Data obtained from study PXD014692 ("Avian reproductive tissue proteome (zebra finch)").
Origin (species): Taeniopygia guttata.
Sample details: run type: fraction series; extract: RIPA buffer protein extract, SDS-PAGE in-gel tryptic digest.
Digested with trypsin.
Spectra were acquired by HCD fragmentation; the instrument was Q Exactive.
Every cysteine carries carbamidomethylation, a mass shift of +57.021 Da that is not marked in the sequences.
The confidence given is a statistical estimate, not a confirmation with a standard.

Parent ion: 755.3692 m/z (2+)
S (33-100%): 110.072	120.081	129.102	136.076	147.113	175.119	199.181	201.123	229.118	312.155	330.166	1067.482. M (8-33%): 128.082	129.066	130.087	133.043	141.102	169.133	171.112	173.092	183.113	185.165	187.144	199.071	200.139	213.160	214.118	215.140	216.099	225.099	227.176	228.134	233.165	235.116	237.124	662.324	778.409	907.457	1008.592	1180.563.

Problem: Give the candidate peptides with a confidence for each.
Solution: DLTLCEGFNEALK
Confidence: high, 99%

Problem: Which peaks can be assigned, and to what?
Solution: F immonium (120.081), y1-H2O (129.102), y1-NH3 (130.087), C(cam) immonium (133.043), y1 (147.113), internal LT-CO (187.144), a2 (201.123), internal LT (215.140), b2 (229.118), b3-H2O (312.155), b3 (330.166), y7 (778.409), y8 (907.457), y9 (1067.482), y10 (1180.563)

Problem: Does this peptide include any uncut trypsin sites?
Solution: It has none.

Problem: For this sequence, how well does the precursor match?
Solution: The m/z should be 755.3663 in theory, so the error is +3.8 ppm.

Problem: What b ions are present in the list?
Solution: b2 and b3.

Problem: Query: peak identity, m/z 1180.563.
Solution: Ion: y10. m/z: 1180.563. Corresponds to the last 10 residues (LCEGFNEALK), charge 1+.